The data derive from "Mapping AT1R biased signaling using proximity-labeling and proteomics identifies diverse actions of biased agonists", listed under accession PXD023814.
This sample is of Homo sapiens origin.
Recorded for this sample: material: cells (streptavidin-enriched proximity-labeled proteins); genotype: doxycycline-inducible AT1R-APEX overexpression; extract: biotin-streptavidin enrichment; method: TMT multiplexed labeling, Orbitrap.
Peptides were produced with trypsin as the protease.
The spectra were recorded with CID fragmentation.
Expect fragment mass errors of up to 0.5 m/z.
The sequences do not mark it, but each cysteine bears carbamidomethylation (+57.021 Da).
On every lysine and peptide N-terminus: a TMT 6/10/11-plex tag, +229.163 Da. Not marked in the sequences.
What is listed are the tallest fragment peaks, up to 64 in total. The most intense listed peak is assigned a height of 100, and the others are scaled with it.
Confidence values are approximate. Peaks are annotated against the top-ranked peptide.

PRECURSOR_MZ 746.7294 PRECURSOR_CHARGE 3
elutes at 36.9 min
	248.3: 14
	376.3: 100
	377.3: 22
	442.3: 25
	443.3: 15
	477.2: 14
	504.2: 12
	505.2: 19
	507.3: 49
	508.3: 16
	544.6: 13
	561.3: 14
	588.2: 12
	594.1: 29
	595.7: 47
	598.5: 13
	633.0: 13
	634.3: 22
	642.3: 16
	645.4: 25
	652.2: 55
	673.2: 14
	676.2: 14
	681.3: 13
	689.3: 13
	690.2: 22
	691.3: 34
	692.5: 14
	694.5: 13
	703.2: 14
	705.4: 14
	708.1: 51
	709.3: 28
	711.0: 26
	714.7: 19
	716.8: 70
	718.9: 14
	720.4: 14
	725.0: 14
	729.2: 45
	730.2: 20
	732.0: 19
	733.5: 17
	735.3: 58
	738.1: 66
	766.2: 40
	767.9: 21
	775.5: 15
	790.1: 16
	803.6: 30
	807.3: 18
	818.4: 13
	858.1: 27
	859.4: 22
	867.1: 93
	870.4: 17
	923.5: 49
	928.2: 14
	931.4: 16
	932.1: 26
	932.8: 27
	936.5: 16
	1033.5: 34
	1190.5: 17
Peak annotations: 376.3 is y1 +K | 507.3 is y2 +M | 708.1 is y4 +NS | 807.3 is y5 +V | 936.5 is y6 +E | 442.3 is b2 +VL | 595.7 is b9(2+) | 652.2 is b10(2+) +L | 716.8 is b11(2+) +E | 766.2 is b12(2+) +V | 932.1 is b15(2+) +NSM | 690.2 is y4-H2O | 377.3 is y1+i | 508.3 is y2+i | 709.3 is y4+i
Assignment: VLPSEGDDFLEVNSMK
Assignment confidence: 0.99
Competing matches: none found
Molecular formula: C93[13C]8H162N20[15N]2O32S
Intensity explained: 35%
Backbone bonds with an ion: 7 of 15
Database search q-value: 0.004
Protein match: Microtubule cross-linking factor 2 (MTCL2, O94964)
Organism: Homo sapiens
Precursor neutral mass: 2237.166 Da
Residues whose order the peaks leave open: V1-L2, P3-F9, N13-S14